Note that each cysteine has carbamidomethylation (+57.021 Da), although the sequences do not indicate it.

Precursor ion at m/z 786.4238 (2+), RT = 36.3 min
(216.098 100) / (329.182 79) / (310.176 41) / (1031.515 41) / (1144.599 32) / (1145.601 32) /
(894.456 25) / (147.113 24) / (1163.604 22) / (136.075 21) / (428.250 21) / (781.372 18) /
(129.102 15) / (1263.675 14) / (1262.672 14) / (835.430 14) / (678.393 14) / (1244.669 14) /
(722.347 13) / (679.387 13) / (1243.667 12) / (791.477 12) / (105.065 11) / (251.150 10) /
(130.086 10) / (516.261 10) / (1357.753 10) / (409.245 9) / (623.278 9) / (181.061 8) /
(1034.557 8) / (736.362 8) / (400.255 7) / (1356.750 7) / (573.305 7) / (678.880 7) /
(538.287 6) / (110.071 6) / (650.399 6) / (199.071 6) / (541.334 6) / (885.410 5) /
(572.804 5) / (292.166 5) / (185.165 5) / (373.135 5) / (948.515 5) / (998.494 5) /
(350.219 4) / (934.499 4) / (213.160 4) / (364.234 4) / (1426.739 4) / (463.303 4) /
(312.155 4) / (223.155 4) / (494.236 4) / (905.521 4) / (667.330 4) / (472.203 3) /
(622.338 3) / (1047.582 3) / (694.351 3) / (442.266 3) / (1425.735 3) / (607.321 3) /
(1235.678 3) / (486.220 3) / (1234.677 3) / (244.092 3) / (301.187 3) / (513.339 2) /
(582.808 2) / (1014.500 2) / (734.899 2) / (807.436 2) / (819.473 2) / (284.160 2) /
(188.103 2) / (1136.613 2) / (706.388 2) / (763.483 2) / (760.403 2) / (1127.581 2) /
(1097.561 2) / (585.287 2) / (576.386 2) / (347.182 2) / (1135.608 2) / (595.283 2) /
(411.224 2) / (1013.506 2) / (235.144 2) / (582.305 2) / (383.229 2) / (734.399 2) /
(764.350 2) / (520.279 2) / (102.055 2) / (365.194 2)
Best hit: SQLVLHLNEEVYK (confidence 0.99)
Elemental formula: C71H114N18O22
Theoretical neutral mass: 1570.8355 Da
Error: -1.6 ppm
Matched intensity: 85%
Bond coverage: 11 of 12
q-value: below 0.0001
Measured neutral mass: 1570.833 Da
Labelled peaks: 147.113 = y1, 310.176 = y2, 409.245 = y3, 538.287 = y4, 667.330 = y5, 781.372 = y6, 894.456 = y7, 1031.515 = y8, 516.261 = y8++, 1144.599 = y9, 572.804 = y9++, 1243.667 = y10, 622.338 = y10++, 1356.750 = y11, 678.880 = y11++, 216.098 = b2, 329.182 = b3, 428.250 = b4, 541.334 = b5, 678.393 = b6, 791.477 = b7, 905.521 = b8, 1034.557 = b9, 1163.604 = b10, 582.305 = b10++, 1262.672 = b11, 1425.735 = b12, 129.102 = y1-H2O, 130.086 = y1-NH3, 292.166 = y2-H2O, 520.279 = y4-H2O, 764.350 = y6-NH3, 1013.506 = y8-H2O, 1127.581 = y9-NH3, 734.399 = y12-NH3++, 199.071 = b2-NH3, 312.155 = b3-NH3, 411.224 = b4-NH3, 1145.601 = b10-H2O, 573.305 = b10-H2O++, 1244.669 = b11-H2O, 188.103 = a2, 301.187 = a3, 400.255 = a4, 513.339 = a5, 650.399 = a6, 763.483 = a7, 1135.608 = a10, 1234.677 = a11, 185.165 = LV-CO internal, 213.160 = LV internal, 223.155 = LH-CO internal, 244.092 = NE internal, 251.150 = LH internal, 350.219 = VLH internal, 364.234 = LHL internal, 365.194 = HLN internal, 373.135 = NEE internal, 463.303 = LVLH internal, 472.203 = NEEV internal, 486.220 = LNEE internal, 494.236 = HLNE internal, 102.055 = E immonium, 110.071 = H immonium, 136.075 = Y immonium, 582.808 = b10++ M+1, 734.899 = y12-NH3++ M+1, 1136.613 = a10 M+1, 1235.678 = a11 M+1, 1263.675 = b11 M+1, 1357.753 = y11 M+1, 1426.739 = b12 M+1

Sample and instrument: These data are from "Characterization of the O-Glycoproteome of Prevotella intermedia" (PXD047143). organism=Prevotella intermedia ATCC 25611 = DSM 20706. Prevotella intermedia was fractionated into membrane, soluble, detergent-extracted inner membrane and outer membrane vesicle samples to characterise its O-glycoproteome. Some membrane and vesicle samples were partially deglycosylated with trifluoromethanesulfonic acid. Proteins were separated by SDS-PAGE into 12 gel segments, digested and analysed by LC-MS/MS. Sample details: strain: ATCC 25611. Protein digestion was performed with trypsin. Mass spectrometer: Orbitrap Fusion Lumos.